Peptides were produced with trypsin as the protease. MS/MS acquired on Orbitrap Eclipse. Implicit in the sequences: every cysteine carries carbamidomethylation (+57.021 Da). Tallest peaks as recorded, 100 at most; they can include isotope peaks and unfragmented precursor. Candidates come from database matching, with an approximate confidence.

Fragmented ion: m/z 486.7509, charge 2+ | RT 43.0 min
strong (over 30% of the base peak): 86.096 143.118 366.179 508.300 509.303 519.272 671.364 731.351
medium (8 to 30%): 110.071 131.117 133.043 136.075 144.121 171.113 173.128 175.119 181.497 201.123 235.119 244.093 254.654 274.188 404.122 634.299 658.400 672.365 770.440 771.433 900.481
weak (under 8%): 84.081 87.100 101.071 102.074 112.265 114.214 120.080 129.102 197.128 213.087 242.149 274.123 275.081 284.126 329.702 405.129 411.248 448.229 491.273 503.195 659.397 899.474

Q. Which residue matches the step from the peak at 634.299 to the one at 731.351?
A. The residue mass of proline (P) is 97.053, which matches the gap of 97.052.

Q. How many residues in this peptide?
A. Length: 9 residues.

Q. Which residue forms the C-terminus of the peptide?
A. It is arginine (R).

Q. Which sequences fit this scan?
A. GALPDALCR - very strong

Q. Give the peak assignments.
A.
ion	m/z
imm. L/I	86.096
y6	731.351
y6 2+	366.179
y4	519.272
y5	634.299
y1	175.119
imm. C(cam)	133.043
int(PDA)	284.126
imm. L/I isotope	87.100
int(LC)	274.123
y3	448.229
b3	242.149
a2	101.071
int(PD)	213.087
Looks chimeric with: AVLCNEVYPHVR [z=3] - b2 171.113, y2 274.188, y3 411.248, y4 508.300, y5 671.364, y7 899.474